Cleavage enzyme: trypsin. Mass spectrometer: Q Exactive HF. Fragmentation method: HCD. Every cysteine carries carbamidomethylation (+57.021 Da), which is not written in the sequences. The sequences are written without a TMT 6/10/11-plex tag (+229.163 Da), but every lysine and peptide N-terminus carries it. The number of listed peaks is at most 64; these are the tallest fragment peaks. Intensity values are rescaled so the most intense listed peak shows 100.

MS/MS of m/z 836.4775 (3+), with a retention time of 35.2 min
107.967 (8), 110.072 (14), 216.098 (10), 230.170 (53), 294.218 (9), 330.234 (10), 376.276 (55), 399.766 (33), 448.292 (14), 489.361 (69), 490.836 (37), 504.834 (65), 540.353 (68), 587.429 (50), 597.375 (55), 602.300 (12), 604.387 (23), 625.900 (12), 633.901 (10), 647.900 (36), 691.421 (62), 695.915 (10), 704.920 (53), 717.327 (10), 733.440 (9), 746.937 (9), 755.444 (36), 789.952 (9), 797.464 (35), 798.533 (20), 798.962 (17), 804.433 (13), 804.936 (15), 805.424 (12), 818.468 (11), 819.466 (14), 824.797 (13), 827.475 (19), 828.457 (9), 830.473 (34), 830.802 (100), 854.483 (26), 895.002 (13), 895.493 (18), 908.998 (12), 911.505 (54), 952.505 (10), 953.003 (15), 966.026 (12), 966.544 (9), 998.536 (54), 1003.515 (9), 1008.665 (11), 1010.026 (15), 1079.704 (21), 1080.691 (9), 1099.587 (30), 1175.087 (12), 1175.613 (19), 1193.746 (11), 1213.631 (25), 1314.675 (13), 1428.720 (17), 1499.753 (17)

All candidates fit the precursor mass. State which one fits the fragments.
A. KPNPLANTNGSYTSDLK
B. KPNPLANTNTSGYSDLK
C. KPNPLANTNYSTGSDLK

KPNPLANTNTSGYSDLK, choice B. Ion types: b and y; matched: 26 for A, 30 for B and 25 for C.

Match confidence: very high, 99%
Ion assignments: y1 at 376.276, y2 at 489.361, y3 at 604.387, y4 at 691.421, y5 at 854.483, y6 at 911.505, y7 at 998.536, y8 at 1099.587, y9 at 1213.631, y10 at 1314.675, y11 at 1428.720, y12 at 1499.753, b1 at 587.429, b1++ at 294.218, b3 at 798.533, b3++ at 399.766, b4++ at 448.292, b5 at 1008.665, b5++ at 504.834, b6 at 1079.704, b6++ at 540.353, b7 at 1193.746, b7++ at 597.375, b8++ at 647.900, b9++ at 704.920, b10++ at 755.444, b11++ at 798.962, b12++ at 827.475, b13++ at 908.998, b15++ at 1010.026, b9-H2O++ at 695.915, b10-NH3++ at 746.937, b11-H2O++ at 789.952, b12-H2O++ at 818.468, precursor-H2O+++ at 830.473, precursor-NH3+++ at 830.802, int. NT at 216.098, whole tag at 230.170